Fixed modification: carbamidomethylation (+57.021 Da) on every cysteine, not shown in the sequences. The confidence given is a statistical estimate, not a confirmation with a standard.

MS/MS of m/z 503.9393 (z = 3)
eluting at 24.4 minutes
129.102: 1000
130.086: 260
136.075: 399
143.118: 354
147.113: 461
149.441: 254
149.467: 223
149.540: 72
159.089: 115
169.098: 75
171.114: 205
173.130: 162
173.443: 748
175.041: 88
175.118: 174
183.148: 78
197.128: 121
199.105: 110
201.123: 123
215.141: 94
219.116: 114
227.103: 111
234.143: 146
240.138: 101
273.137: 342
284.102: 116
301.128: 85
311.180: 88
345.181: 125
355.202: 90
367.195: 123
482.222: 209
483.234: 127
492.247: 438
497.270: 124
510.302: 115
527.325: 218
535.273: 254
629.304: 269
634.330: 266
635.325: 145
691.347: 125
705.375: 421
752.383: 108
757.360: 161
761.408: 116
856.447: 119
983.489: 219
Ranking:
1. KLGLDPEKFN[Deamidated]GYK (98%)
Chemical formula: C70H108N16O21
Monoisotopic mass: 1508.7875 Da
Share of listed intensity explained: 40%
Cleavages seen: 6 of 12
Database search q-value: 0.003
Protein match: ABC transporter, solute-binding protein (HMPREF0397_0709, D5RBX4)
Residues: 150-162
Stretches of unproven order: L2-D5, P6-K8, G11-Y12
Peak annotations:
129.102 y1-H2O
147.113 y1
492.247 y8^2+
136.075 immonium Y
629.304 y5
130.086 y1-NH3
983.489 y8
527.325 b5
482.222 y4
483.234 y8-H2O^2+
691.347 y12^2+
367.195 y3
510.302 b5-NH3

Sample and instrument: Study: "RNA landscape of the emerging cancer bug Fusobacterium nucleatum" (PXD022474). The sample was prepared from Fusobacterium nucleatum subsp. nucleatum ATCC 23726. Cleavage enzyme: trypsin. Fragmentation was carried out by HCD, with Orbitrap Fusion as the instrument.